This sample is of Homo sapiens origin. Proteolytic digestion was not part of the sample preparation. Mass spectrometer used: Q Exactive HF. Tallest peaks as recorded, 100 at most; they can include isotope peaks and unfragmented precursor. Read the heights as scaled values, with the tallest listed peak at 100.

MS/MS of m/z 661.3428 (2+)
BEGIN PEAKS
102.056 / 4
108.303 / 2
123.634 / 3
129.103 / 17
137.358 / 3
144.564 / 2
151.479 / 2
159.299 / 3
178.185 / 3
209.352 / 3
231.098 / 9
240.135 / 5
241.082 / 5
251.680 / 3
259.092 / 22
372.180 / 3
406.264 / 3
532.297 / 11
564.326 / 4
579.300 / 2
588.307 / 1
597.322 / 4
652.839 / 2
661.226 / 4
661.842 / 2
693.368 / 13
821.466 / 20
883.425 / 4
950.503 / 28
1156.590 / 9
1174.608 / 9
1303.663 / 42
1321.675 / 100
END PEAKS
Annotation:
564.33,y4
693.37,y5
821.47,y6
950.50,y7
532.30,y8++
259.09,b2
372.18,b3
1156.59,b9
1174.61,y9-H2O
588.31,y9-NH3++
241.08,b2-H2O
102.06,a1
231.10,a2
1321.68,p
Matches:
#1 EEIEKENKRF, near certain
Mods: none | Monoisotopic mass: 1320.6674 Da | Share of listed intensity explained: 69% | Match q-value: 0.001 | Protein: NEDD4-binding protein 1 (N4BP1, O75113) | Precursor neutral mass: 1320.671 Da | Order not fixed by the main ion series: N7-R9